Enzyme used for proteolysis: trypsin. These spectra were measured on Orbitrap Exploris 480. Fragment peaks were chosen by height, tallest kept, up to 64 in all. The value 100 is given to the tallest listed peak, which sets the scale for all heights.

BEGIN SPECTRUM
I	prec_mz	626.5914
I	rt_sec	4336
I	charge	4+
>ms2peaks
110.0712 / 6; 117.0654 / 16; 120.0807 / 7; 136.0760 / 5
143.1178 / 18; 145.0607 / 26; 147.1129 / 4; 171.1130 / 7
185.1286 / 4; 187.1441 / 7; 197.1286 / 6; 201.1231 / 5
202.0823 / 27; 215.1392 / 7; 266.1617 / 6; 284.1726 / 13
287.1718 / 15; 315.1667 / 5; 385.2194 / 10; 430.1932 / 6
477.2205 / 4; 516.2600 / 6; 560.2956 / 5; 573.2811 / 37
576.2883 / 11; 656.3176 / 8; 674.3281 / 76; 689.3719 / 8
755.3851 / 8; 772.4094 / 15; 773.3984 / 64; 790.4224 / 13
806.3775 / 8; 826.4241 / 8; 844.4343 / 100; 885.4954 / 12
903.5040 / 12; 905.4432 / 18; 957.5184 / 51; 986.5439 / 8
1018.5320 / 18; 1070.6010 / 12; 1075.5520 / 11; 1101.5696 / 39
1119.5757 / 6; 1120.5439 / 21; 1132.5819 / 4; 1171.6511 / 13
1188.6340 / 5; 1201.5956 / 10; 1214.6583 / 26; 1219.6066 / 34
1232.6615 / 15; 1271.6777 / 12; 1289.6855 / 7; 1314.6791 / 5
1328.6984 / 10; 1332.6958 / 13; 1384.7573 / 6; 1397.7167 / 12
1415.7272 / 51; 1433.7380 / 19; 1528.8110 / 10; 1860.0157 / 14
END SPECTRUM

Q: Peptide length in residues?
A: A total of 25 residues.

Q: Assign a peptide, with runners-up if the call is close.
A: SGGLDTLPHNGAVLTLLAVTGMTHK
Estimated confidence: 99%
Also possible: none

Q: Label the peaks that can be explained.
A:
ion	m/z
immonium H	110.07
a2+	117.07
internal GL-CO	143.12
b2+	145.06
y1+	147.11
internal GL	171.11
internal LA	185.13
internal TL-CO	187.14
internal TL-H2O	197.13
internal VT	201.12
b3+	202.08
internal TL	215.14
y2-H2O+	266.16
y2+	284.17
a4+	287.17
b4+	315.17
y3+	385.22
b5+	430.19
internal PHNGA	477.22
y4+	516.26
y5+	573.28
internal PHNGAV	576.29
y6-H2O+	656.32
y6+	674.33
y7-H2O+	755.39
y7+	773.40
y8-H2O+	826.42
y8+	844.43
y9+	957.52
y10+	1070.60
b12+	1120.54
y11+	1171.65
b13-H2O+	1201.60
b13+	1219.61
b14-H2O+	1314.68
b14+	1332.70
b15-H2O+	1415.73
b15+	1433.74
b16-H2O+	1528.81
y18+	1860.02

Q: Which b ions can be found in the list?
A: b2, b3, b4, b5, b12, b13, b14 and b15.

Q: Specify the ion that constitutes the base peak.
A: m/z 844.4343 = y8+; the last 8 residues (AVTGMTHK), charge 1+.

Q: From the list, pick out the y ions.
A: y1, y2, y3, y4, y5, y6, y7, y8, y9, y10, y11 and y18.

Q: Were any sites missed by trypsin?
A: Zero missed sites.